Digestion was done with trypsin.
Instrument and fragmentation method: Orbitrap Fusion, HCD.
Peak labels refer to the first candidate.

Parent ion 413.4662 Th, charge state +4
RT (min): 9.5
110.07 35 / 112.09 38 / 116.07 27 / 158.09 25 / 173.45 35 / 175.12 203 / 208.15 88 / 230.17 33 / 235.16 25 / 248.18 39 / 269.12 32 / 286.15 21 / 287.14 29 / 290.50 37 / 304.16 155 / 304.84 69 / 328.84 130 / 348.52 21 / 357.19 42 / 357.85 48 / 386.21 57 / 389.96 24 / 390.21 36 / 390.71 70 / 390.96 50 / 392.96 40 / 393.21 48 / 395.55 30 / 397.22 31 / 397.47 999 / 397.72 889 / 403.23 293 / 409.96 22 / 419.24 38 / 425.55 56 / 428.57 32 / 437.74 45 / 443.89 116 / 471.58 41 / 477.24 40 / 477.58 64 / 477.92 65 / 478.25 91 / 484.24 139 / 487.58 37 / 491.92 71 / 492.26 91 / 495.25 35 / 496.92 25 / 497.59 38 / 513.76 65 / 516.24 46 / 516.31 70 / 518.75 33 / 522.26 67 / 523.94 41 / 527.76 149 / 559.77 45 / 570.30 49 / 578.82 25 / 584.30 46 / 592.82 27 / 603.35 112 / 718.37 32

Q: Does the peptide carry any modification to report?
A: Yes: a TMT 6/10/11-plex tag on the N-terminus and oxidation on M1.

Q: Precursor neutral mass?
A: That works out to 1649.836 Da: (m/z − 1.00728) × 4.

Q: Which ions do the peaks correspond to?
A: precursor-64^4+ = 397.47; precursor-64^4+ M+1 = 397.72; y3 = 403.23; y1 = 175.12; y2 = 304.16; y5 = 603.35; y4 = 516.31; y10^3+ = 425.55; b6-17^2+ = 516.24; y7^2+ = 437.74; imm R-17 = 112.09; y8^2+ = 495.25; whole tag = 230.17; y6 = 718.37; y2-17 = 287.14; y1-17 = 158.09; y2-18 = 286.15

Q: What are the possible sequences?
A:
#1 [TMT6plex]-M[Oxidation]REDRDSLVER (99%)